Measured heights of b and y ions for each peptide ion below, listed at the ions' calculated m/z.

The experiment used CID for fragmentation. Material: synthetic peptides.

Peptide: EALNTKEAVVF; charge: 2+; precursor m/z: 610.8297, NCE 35
201.087, 17 b2
265.155, 312 y2
314.171, 21 b3
329.182, 3 b6²⁺
364.223, 21 y3
397.226, 2 y7²⁺
428.214, 69 b4
429.222, 31 b8²⁺
435.260, 5 y4
478.756, 358 b9²⁺
510.790, 113 y9²⁺
528.290, 999 b10²⁺
529.262, 127 b5
546.308, 10 y10²⁺
564.303, 14 y5
657.357, 17 b6
692.398, 44 y6
786.399, 13 b7
793.445, 55 y7
857.436, 78 b8
907.488, 81 y8
956.505, 875 b9
1020.572, 39 y9
1055.573, 199 b10
1091.609, 1 y10

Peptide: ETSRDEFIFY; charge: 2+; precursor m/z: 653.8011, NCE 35
182.081, 1 y1
231.098, 4 b2
295.132, 6 b5²⁺
329.150, 644 y2
433.188, 6 b7²⁺
442.234, 37 y3
474.231, 8 b4
489.730, 118 b8²⁺
495.240, 2 y7²⁺
563.264, 738 b9²⁺
589.258, 46 b5
589.280, 46 y9²⁺
589.302, 46 y4
718.300, 43 b6
718.345, 43 y5
833.372, 4 y6
865.369, 115 b7
978.453, 999 b8
989.473, 2 y7
1076.505, 9 y8
1125.521, 162 b9

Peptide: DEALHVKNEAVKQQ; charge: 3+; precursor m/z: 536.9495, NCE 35
202.119, 4 y3²⁺
245.077, 258 b2
275.135, 52 y2
287.171, 6 y5²⁺
316.114, 200 b3
333.166, 10 b6²⁺
397.214, 68 b7²⁺
403.230, 177 y3
408.714, 44 y7²⁺
429.198, 75 b4
454.235, 158 b8²⁺
472.762, 145 y8²⁺
502.298, 375 y4
518.757, 217 b9²⁺
522.296, 257 y9²⁺
554.275, 111 b10²⁺
566.257, 143 b5
573.336, 374 y5
590.825, 722 y10²⁺
603.809, 74 b11²⁺
647.367, 359 y11²⁺
665.325, 241 b6
667.857, 97 b12²⁺
682.886, 999 y12²⁺
702.378, 107 y6
731.886, 308 b13²⁺
747.407, 52 y13²⁺
793.420, 133 b7
816.421, 81 y7
907.463, 12 b8
944.516, 25 y8
1036.506, 8 b9
1043.584, 7 y9
1107.543, 9 b10
1206.611, 21 b11
1334.706, 3 b12

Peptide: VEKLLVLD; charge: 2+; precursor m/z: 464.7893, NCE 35
229.118, 245 b2
235.652, 1 b4²⁺
247.129, 495 y2
346.197, 172 y3
350.734, 1 y6²⁺
357.213, 48 b3
398.271, 581 b7²⁺
415.255, 2 y7²⁺
470.297, 77 b4
572.365, 76 y5
583.381, 416 b5
682.450, 999 b6
700.460, 893 y6
795.534, 394 b7
829.503, 172 y7

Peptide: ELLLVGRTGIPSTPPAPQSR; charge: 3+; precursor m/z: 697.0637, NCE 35
243.134, 16 b2
244.135, 19 y4²⁺
262.151, 14 y2
279.653, 5 y5²⁺
328.180, 21 y6²⁺
356.218, 58 b3
376.706, 734 y7²⁺
391.250, 4 b7²⁺
427.230, 37 y8²⁺
441.774, 13 b8²⁺
469.302, 61 b4
470.285, 150 b9²⁺
487.262, 90 y4
519.272, 962 y10²⁺
526.827, 359 b10²⁺
558.299, 18 y5
568.370, 87 b5
575.353, 67 b11²⁺
575.814, 110 y11²⁺
604.325, 18 y12²⁺
618.869, 57 b12²⁺
625.392, 47 b6
654.849, 49 y13²⁺
655.352, 174 y6
669.393, 469 b13²⁺
717.919, 14 b14²⁺
732.900, 35 y14²⁺
752.405, 999 y7
761.410, 285 y15²⁺
766.446, 10 b15²⁺
781.493, 32 b7
810.944, 775 y16²⁺
850.491, 30 b17²⁺
853.453, 39 y8
867.487, 93 y17²⁺
882.541, 13 b8
914.520, 9 b18²⁺
924.029, 88 y18²⁺
939.562, 107 b9
940.485, 96 y9
980.571, 12 y19²⁺
1037.537, 341 y10
1052.646, 837 b10
1149.699, 5 b11
1150.621, 12 y11
1236.731, 12 b12
1308.691, 4 y13
1337.779, 141 b13

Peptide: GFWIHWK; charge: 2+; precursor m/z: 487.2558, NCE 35
147.113, 20 y1
205.097, 145 b2
333.192, 671 y2
385.211, 999 y5²⁺
391.176, 295 b3
414.203, 1 b6²⁺
458.745, 150 y6²⁺
470.251, 549 y3
504.261, 50 b4
583.335, 606 y4
641.319, 554 b5
769.414, 986 y5
827.399, 138 b6
916.483, 1 y6

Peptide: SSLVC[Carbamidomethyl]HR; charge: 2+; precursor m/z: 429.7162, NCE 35
175.071, 154 b2
175.119, 154 y1
286.142, 89 y4²⁺
288.155, 231 b3
312.178, 178 y2
342.660, 834 b6²⁺
342.684, 834 y5²⁺
386.200, 247 y6²⁺
387.224, 182 b4
472.209, 999 y3
547.254, 16 b5
571.277, 830 y4
684.313, 358 b6
684.361, 358 y5
771.393, 7 y6

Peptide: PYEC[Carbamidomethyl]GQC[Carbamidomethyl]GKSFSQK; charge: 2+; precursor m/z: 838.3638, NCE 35
261.123, 267 b2
275.171, 41 y2
362.203, 410 y3
390.166, 454 b3
391.214, 70 y7²⁺
471.229, 23 y8²⁺
509.272, 260 y4
535.258, 110 y9²⁺
550.197, 416 b4
563.769, 67 y10²⁺
584.232, 60 b10²⁺
596.304, 916 y5
607.218, 84 b5
643.784, 399 y11²⁺
701.282, 73 b12²⁺
708.306, 870 y12²⁺
724.399, 167 y6
735.277, 404 b6
765.311, 528 b13²⁺
781.420, 822 y7
789.837, 999 y13²⁺
895.307, 266 b7
941.451, 775 y8
952.329, 131 b8
1069.510, 63 y9
1080.424, 971 b9
1126.531, 697 y10
1167.456, 165 b10
1286.562, 813 y11
1314.524, 648 b11
1401.556, 332 b12
1415.604, 306 y12
1529.615, 98 b13
1578.667, 40 y13

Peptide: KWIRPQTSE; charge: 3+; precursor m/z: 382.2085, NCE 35
148.060, 139 y1
235.092, 32 y2
292.687, 14 b4²⁺
336.140, 13 y3
341.213, 5 b5²⁺
359.180, 8 y6²⁺
405.243, 42 b6²⁺
428.266, 1 b3
455.767, 339 b7²⁺
499.283, 999 b8²⁺
561.251, 4 y5
584.367, 1 b4
681.419, 1 b5
717.353, 1 y6
809.478, 1 b6